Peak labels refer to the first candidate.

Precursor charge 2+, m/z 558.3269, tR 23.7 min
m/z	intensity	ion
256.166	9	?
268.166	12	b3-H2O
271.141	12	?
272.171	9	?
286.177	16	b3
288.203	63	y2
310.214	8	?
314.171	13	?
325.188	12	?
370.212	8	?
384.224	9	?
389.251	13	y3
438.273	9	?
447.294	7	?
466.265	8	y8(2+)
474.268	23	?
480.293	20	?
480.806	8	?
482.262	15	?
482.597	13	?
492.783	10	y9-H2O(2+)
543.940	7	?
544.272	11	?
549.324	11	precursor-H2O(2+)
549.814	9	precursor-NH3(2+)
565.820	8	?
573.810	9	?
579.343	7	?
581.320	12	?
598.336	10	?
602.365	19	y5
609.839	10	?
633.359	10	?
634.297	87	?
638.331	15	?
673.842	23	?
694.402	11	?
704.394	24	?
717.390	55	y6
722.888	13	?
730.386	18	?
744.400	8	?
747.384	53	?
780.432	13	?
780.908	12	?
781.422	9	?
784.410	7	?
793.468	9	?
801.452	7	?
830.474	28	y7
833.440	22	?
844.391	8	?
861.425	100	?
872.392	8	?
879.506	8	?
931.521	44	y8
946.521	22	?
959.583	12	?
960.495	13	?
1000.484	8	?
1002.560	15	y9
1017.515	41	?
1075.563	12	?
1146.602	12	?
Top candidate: LATLDNVTLR (99%)
Modifications: none
Calculated mass: 1114.6346 Da
Explained intensity: 27%
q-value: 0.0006
Protein's organism: Myxococcus xanthus
Stretches of unproven order: N6-V7, L9-R10
Probable second peptide in the scan: VGVNLC[Carbamidomethyl]ADLR, charge 2, m/z 558.80; its peaks: b3 256.166, b4 370.212, y4 474.268, y5 634.297, y6 747.384, y7 861.425, y8 960.495, y9 1017.515

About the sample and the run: Sample species: Myxococcus xanthus DK 1622. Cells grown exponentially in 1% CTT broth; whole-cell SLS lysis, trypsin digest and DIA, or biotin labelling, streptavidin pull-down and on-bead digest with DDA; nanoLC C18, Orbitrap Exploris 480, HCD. Experimental condition: strain: DK1622 background; material: cells. Digest: trypsin. Instrument used: Orbitrap Exploris 480. Fragmentation used: HCD.